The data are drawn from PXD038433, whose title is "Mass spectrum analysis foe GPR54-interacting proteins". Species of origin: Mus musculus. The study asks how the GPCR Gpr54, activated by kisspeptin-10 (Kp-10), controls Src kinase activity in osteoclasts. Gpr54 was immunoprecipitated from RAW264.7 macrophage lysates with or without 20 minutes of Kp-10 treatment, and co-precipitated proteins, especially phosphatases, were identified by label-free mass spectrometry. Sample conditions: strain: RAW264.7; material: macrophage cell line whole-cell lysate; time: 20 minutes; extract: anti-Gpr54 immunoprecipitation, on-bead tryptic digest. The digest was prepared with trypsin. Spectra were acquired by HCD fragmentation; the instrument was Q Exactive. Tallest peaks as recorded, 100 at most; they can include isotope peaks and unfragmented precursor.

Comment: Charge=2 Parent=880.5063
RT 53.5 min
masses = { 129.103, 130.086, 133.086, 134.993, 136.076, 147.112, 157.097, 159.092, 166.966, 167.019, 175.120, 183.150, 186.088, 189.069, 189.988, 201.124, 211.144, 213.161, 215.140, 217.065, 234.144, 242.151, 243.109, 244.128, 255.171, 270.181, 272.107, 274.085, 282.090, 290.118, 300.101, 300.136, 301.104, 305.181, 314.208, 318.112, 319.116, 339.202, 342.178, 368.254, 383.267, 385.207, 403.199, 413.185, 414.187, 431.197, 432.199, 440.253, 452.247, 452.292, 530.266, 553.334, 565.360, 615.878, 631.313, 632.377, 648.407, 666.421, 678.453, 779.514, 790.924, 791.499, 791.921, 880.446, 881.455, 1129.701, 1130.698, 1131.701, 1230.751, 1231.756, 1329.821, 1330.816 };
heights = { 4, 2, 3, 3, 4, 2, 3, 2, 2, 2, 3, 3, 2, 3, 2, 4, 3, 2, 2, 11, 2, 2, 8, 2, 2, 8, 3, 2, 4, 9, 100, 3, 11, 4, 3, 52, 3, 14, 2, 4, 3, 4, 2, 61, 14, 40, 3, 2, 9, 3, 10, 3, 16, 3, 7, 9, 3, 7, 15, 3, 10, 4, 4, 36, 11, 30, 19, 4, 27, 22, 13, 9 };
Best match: [Formyl]-GMTLVTPLQLLLFASK [good, 90%]
Theoretical neutral mass: 1758.9954 Da | Mass error: +1.5 ppm | Bonds covered: 10 of 15 | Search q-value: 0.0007 | Source protein: ATP-dependent RNA helicase A (Dhx9, O70133) | Protein positions: 1060-1075 | Precursor neutral mass: 1758.998 Da | Order taken from the database: G1-M2, P7-Q9
Labelled peaks: 129.10 -> y1-H2O; 130.09 -> y1-NH3; 147.11 -> y1; 183.15 -> int PL-CO; 189.07 -> a2; 201.12 -> int VT; 211.14 -> int PL; 213.16 -> int LV; 215.14 -> int TL; 217.07 -> b2; 234.14 -> y2; 242.15 -> int LQ; 290.12 -> a3; 300.10 -> b3-H2O; 301.10 -> b3-H2O iso1; 305.18 -> y3; 314.21 -> int TLV; 318.11 -> b3; 319.12 -> b3 iso1; 339.20 -> int PLQ; 403.20 -> a4; 413.19 -> b4-H2O; 414.19 -> b4-H2O iso1; 431.20 -> b4; 432.20 -> b4 iso1; 440.25 -> int TPLQ; 452.25 -> y4; 530.27 -> b5; 565.36 -> y10²⁺; 615.88 -> y11²⁺; 631.31 -> b6; 678.45 -> int PLQLLL; 791.50 -> y7; 1129.70 -> y10; 1130.70 -> y10 iso1; 1131.70 -> y10 iso2; 1230.75 -> y11; 1231.76 -> y11 iso1; 1329.82 -> y12; 1330.82 -> y12 iso1